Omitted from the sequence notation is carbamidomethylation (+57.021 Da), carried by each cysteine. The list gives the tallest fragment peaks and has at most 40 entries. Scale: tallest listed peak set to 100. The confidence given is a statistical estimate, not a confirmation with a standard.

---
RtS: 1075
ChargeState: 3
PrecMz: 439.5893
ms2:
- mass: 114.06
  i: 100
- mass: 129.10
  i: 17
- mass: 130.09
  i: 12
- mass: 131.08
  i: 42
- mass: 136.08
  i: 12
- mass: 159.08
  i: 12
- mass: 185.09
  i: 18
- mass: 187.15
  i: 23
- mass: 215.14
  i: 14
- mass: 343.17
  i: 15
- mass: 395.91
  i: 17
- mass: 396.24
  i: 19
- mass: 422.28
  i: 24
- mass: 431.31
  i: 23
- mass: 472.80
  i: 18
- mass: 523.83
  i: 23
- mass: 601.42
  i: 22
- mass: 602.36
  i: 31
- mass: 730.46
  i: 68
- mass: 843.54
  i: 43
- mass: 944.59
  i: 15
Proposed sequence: [Acetyl]-AGTTTIEAVKRK
Confidence in the match: 99%
Mods: acetylation on the N-terminus; Molecular formula: C56H101N17O19; Calculated mass: 1315.7460 Da; Precursor error: +0.1 ppm; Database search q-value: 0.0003; Neutral mass: 1315.746 Da; Residues whose order the peaks leave open: G2-T4, A8-V9, K10-K12
Marked peaks: 431.31 (y3); 601.42 (y5); 730.46 (y6); 843.54 (y7); 422.28 (y7²⁺); 944.59 (y8); 472.80 (y8²⁺); 602.36 (y11²⁺); 114.06 (b1); 129.10 (y1-H2O); 130.09 (y1-NH3); 131.08 (int(GT-CO)); 159.08 (int(GT)); 187.15 (int(TI-CO)); 215.14 (int(TI))

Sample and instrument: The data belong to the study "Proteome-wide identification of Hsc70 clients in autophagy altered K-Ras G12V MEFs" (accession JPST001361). Species of origin: Mus musculus. Digestion of the proteins employed trypsin. Run on Q Exactive.